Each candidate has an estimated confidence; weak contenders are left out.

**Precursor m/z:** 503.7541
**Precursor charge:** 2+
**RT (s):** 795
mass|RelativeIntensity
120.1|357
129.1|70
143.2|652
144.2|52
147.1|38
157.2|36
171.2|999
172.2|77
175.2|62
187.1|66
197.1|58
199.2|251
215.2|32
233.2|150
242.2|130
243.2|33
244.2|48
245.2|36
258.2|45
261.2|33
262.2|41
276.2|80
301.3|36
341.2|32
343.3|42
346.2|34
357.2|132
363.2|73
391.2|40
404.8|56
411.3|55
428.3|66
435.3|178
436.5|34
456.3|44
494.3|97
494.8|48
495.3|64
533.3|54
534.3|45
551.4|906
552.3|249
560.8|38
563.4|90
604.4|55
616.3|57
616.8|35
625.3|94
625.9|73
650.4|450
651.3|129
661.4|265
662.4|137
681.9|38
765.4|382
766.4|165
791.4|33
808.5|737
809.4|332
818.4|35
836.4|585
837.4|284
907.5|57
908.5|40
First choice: GLADVGMTSR
Probability correct: 0.99
Calculated monoisotopic mass: 1005.4913 Da
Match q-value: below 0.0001
Species: Nitrosopumilus maritimus
Neutral mass: 1005.494 Da
Residues whose order the peaks leave open: G1-L2
Fragment ions: 175.2 -> y1, 262.2 -> y2, 363.2 -> y3, 494.3 -> y4, 551.4 -> y5, 276.2 -> y5++, 650.4 -> y6, 765.4 -> y7, 836.4 -> y8, 171.2 -> b2, 242.2 -> b3, 357.2 -> b4, 456.3 -> b5, 157.2 -> y1-H2O, 244.2 -> y2-H2O, 346.2 -> y3-NH3, 533.3 -> y5-H2O, 818.4 -> y8-H2O, 143.2 -> a2, 428.3 -> a5, 616.3 -> a7, 494.8 -> precursor-H2O++, 552.3 -> y5 iso1, 651.3 -> y6 iso1, 766.4 -> y7 iso1, 837.4 -> y8 iso1

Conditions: Origin (species): Nitrosopumilus maritimus SCM1. Conditions of this sample: strain: SCM1; material: whole cells; medium: trace metal clean medium with 1 mM ammonia. The digest was prepared with trypsin. Source instrument: Orbitrap Fusion. MS2 resolution: low (0.5 m/z tolerance).